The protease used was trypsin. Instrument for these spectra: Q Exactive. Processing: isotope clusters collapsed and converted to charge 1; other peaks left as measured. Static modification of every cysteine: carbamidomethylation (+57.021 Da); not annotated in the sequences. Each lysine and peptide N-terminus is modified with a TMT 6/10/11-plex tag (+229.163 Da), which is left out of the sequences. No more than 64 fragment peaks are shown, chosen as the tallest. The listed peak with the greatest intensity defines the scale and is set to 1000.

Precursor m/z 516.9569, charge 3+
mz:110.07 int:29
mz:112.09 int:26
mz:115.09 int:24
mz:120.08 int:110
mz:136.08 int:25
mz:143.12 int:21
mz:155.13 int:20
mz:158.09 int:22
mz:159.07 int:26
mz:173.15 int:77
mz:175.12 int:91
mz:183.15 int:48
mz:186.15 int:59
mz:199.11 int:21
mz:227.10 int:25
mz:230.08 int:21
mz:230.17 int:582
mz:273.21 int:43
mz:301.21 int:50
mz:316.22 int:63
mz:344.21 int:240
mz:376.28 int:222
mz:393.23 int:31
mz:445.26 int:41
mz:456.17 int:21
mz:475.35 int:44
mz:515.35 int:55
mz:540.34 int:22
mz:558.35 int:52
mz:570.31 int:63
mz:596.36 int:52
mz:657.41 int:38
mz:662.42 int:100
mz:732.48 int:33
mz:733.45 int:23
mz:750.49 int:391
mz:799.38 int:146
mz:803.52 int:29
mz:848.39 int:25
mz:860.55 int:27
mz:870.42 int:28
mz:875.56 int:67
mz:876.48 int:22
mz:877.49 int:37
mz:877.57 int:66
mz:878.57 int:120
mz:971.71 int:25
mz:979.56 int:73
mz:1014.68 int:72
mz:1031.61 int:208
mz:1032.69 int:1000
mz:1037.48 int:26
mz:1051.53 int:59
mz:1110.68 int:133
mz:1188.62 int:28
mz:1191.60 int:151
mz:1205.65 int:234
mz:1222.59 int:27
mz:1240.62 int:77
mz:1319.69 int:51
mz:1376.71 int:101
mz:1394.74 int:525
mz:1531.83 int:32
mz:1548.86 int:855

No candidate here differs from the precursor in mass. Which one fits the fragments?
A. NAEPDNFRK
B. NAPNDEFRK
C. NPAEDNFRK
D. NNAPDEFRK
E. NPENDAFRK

Option E. Matches among the b and y ions: 4 for A, 4 for B, 4 for C, 4 for D and 8 for E.

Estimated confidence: 99%
Interpreted peaks:
376.28  y(1)
750.49  y(4)
979.56  y(6)
1205.65  y(8)
344.21  b(1)
570.31  b(3)
799.38  b(5)
870.42  b(6)
515.35  y(2)-NH3
662.42  y(3)-NH3
733.45  y(4)-NH3
1188.62  y(8)-NH3
316.22  a(1)
1548.86  precursor
456.17  int. PEND
112.09  imm R-NH3
120.08  imm F
230.17  tag ion